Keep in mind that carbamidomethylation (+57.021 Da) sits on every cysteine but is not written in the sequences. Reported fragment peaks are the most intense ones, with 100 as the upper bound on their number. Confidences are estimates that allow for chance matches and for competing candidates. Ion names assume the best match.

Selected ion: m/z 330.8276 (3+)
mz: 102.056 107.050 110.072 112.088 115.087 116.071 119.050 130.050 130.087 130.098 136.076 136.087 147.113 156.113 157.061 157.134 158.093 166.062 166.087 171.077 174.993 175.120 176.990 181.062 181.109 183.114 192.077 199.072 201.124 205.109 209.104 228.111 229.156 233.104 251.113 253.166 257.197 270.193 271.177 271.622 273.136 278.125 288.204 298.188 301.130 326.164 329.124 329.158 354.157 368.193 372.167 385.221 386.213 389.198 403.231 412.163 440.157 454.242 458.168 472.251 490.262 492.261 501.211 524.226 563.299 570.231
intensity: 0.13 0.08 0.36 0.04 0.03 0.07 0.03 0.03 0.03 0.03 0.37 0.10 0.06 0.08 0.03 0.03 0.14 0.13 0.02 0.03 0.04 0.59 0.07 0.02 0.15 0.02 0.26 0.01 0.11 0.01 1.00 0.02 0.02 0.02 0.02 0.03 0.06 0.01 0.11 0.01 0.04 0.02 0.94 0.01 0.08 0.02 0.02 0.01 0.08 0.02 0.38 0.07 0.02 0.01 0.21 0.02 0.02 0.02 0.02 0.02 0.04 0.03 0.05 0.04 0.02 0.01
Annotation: y1 = 175.12, y2 = 288.20, y3 = 403.23, y4 = 490.26, b2 = 209.10, b3 = 372.17, b4 = 501.21, y1-NH3 = 158.09, y2-H2O = 270.19, y2-NH3 = 271.18, y3-H2O = 385.22, y4-H2O = 472.25, b3-H2O = 354.16, b5-H2O = 570.23, a2 = 181.11, int HY-CO = 273.14, int HY = 301.13, E immonium = 102.06, H immonium = 110.07, R-NH3 immonium = 112.09, Y immonium = 136.08
Top hit: AHYESDLR
How sure: 0.99
Lower-ranked matches: none
Mods: none
Elemental formula: C42H63N13O15
Monoisotopic mass: 989.4567 Da
Error: +4.3 ppm
Share of listed intensity explained: 73%
Bonds covered: 6 of 7
From protein: Trigger factor (tig, A0AAE6M8H5)
Protein positions: 413-420
Stretches of unproven order: A1-H2

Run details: Sample conditions: material: cell pellet. Digestion protease: trypsin. What were the spectra measured on? Q Exactive.